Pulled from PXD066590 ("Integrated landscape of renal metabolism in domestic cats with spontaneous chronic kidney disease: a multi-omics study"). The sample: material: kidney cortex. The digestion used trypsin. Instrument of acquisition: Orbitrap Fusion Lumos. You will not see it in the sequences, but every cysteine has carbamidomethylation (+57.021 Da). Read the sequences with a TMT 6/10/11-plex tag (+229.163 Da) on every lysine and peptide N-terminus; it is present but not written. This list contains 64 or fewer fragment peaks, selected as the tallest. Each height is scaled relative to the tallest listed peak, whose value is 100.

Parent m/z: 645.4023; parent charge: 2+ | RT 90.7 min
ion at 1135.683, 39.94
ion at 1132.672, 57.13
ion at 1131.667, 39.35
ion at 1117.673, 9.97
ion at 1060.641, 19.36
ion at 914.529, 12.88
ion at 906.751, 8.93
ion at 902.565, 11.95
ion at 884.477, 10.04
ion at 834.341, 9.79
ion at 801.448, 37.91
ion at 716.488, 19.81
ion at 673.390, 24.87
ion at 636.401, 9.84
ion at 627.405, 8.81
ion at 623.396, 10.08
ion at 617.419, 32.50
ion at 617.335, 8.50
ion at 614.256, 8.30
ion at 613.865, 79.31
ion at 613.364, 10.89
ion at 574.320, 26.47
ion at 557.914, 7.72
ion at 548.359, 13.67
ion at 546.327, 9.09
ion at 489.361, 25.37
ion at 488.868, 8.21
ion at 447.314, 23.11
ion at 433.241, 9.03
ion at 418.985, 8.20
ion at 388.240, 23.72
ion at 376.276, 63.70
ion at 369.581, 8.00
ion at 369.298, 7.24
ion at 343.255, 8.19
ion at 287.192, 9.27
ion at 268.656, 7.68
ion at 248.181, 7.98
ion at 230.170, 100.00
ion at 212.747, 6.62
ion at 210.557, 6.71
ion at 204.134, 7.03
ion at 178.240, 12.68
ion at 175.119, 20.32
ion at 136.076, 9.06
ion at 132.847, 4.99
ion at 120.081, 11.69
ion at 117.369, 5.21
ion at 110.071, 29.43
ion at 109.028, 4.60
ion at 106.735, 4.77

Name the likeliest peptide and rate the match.
GTWVQLK, probability 99%

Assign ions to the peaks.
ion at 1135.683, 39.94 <none>
ion at 1132.672, 57.13 <none>
ion at 1131.667, 39.35 <none>
ion at 1117.673, 9.97 <none>
ion at 1060.641, 19.36 <none>
ion at 914.529, 12.88 <b6>
ion at 906.751, 8.93 <none>
ion at 902.565, 11.95 <y5>
ion at 884.477, 10.04 <none>
ion at 834.341, 9.79 <none>
ion at 801.448, 37.91 <b5>
ion at 716.488, 19.81 <y4>
ion at 673.390, 24.87 <b4>
ion at 636.401, 9.84 <parent-H2O²⁺>
ion at 627.405, 8.81 <none>
ion at 623.396, 10.08 <none>
ion at 617.419, 32.50 <y3>
ion at 617.335, 8.50 <none>
ion at 614.256, 8.30 <none>
ion at 613.865, 79.31 <none>
ion at 613.364, 10.89 <none>
ion at 574.320, 26.47 <b3>
ion at 557.914, 7.72 <none>
ion at 548.359, 13.67 <none>
ion at 546.327, 9.09 <a3>
ion at 489.361, 25.37 <y2>
ion at 488.868, 8.21 <none>
ion at 447.314, 23.11 <none>
ion at 433.241, 9.03 <none>
ion at 418.985, 8.20 <none>
ion at 388.240, 23.72 <b2>
ion at 376.276, 63.70 <y1>
ion at 369.581, 8.00 <none>
ion at 369.298, 7.24 <none>
ion at 343.255, 8.19 <none>
ion at 287.192, 9.27 <b1>
ion at 268.656, 7.68 <none>
ion at 248.181, 7.98 <none>
ion at 230.170, 100.00 <cleaved tag>
ion at 212.747, 6.62 <none>
ion at 210.557, 6.71 <none>
ion at 204.134, 7.03 <none>
ion at 178.240, 12.68 <none>
ion at 175.119, 20.32 <none>
ion at 136.076, 9.06 <none>
ion at 132.847, 4.99 <none>
ion at 120.081, 11.69 <none>
ion at 117.369, 5.21 <none>
ion at 110.071, 29.43 <none>
ion at 109.028, 4.60 <none>
ion at 106.735, 4.77 <none>

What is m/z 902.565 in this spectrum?
m/z 902.565 is labelled y5, which refers to the last 5 residues (WVQLK), charge 1+.

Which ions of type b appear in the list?
b1, b2, b3, b4, b5 and b6.